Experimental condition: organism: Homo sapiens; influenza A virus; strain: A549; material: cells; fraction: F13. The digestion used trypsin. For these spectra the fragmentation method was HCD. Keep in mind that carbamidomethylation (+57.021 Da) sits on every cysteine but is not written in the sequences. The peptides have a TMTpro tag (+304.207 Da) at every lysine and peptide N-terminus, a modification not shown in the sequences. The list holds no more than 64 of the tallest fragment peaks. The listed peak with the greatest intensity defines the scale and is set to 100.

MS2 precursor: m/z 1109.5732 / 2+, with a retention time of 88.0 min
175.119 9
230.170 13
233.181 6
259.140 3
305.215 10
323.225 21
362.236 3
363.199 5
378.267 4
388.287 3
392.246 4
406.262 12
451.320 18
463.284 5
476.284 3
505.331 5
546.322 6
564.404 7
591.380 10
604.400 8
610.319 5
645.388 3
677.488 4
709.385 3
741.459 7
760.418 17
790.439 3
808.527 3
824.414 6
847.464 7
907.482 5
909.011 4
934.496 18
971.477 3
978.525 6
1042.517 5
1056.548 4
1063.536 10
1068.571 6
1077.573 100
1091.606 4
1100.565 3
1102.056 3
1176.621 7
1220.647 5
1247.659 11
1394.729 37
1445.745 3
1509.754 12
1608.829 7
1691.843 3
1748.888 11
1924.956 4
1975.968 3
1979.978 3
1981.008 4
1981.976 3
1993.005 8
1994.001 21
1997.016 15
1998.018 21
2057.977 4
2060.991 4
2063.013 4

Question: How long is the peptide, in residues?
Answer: Length: 19 residues.

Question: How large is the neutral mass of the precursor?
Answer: Computed: 2217.132 Da. Method: (m/z − 1.00728) × 2.

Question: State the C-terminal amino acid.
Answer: R, arginine.

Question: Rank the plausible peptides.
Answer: {"TGM(ox)VDFALESGGGSILSTR": "very high, 99%"}

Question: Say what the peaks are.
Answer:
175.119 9 y1
230.170 13 ?
233.181 6 ?
259.140 3 y2-NH3
305.215 10 intact tag
323.225 21 ?
362.236 3 ?
363.199 5 y3
378.267 4 a1
388.287 3 ?
392.246 4 ?
406.262 12 b1
451.320 18 ?
463.284 5 b2
476.284 3 y4
505.331 5 ?
546.322 6 b3-CH4SO
564.404 7 ?
591.380 10 ?
604.400 8 ?
610.319 5 b3
645.388 3 b4-CH4SO
677.488 4 ?
709.385 3 b4
741.459 7 ?
760.418 17 b5-CH4SO
790.439 3 y8
808.527 3 ?
824.414 6 b5
847.464 7 y9
907.482 5 b6-CH4SO
909.011 4 ?
934.496 18 y10
971.477 3 b6
978.525 6 b7-CH4SO
1042.517 5 b7
1056.548 4 ?
1063.536 10 y11
1068.571 6 ?
1077.573 100 prec-CH4SO²⁺
1091.606 4 b8-CH4SO
1100.565 3 prec-H2O²⁺
1102.056 3 ?
1176.621 7 y12
1220.647 5 b9-CH4SO
1247.659 11 y13
1394.729 37 y14
1445.745 3 ?
1509.754 12 y15
1608.829 7 y16
1691.843 3 ?
1748.888 11 y18-CH4SO
1924.956 4 b17-H2O
1975.968 3 ?
1979.978 3 ?
1981.008 4 ?
1981.976 3 ?
1993.005 8 ?
1994.001 21 ?
1997.016 15 ?
1998.018 21 ?
2057.977 4 ?
2060.991 4 ?
2063.013 4 ?